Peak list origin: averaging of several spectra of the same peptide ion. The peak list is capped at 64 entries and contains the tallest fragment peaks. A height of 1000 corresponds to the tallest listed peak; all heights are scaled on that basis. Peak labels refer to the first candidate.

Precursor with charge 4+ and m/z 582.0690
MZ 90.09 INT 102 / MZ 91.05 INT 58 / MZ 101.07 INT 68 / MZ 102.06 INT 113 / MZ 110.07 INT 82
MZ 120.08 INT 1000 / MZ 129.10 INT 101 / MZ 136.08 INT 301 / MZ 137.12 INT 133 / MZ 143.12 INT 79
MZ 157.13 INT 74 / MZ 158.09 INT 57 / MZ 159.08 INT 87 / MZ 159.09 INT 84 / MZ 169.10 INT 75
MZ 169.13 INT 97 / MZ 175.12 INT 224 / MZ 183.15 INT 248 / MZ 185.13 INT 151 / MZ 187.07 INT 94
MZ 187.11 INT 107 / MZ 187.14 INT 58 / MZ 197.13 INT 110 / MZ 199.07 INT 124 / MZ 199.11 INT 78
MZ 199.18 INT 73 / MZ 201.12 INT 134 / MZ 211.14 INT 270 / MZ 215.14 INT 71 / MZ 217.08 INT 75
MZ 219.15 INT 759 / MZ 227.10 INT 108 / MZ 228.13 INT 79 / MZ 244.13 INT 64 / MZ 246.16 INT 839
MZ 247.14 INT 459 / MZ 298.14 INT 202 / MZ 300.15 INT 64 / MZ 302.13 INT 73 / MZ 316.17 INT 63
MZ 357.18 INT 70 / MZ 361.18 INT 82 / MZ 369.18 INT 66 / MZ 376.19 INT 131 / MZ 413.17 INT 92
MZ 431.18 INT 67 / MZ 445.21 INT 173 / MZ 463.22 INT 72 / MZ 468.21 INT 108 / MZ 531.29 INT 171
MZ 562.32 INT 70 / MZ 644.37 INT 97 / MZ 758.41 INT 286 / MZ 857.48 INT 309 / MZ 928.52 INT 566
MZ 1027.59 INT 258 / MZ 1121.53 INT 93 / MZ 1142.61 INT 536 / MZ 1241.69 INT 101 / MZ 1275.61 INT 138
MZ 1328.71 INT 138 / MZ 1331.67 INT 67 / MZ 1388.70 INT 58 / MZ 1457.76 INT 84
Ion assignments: 175.12 y1 +R, 246.16 y2 +A, 361.18 y3 +D, 531.29 y5 +GI, 644.37 y6 +L, 758.41 y7 +N, 857.48 y8 +V, 928.52 y9 +A, 1027.59 y10 +V, 1142.61 y11 +D, 1241.69 y12 +V, 1328.71 y13 +S, 1457.76 y14 +E, 158.09 y1-NH3, 102.06 a1, 215.14 a2, 157.13 int LA-CO, 159.08 int DA-CO, 169.10 int SV-H2O, 185.13 int LA, 187.07 int DA, 187.11 int SV, 199.07 int ES-H2O, 217.08 int ES, 219.15 int FV-CO, 228.13 int NL, 244.13 int ATA, 247.14 int FV, 300.15 int IDA, 302.13 int SVD, 357.18 int GIDA, 376.19 int FVE, 431.18 int ESVD, 463.22 int FVES, 120.08 F immonium
Best candidate: ELATAK(+8)FVESVDVAVNLGIDAR - confident
PTMs: a heavy SILAC label on K6 | Molecular formula: C96[13C]6H169N25[15N]2O34 | Monoisotopic mass: 2324.2467 Da | Source protein: Large ribosomal subunit protein uL1 (rplA, P0A7L0) | Stretches of unproven order: E1-V8, G18-I19

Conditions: This one is from Escherichia coli. The technique used to fragment the peptides was HCD.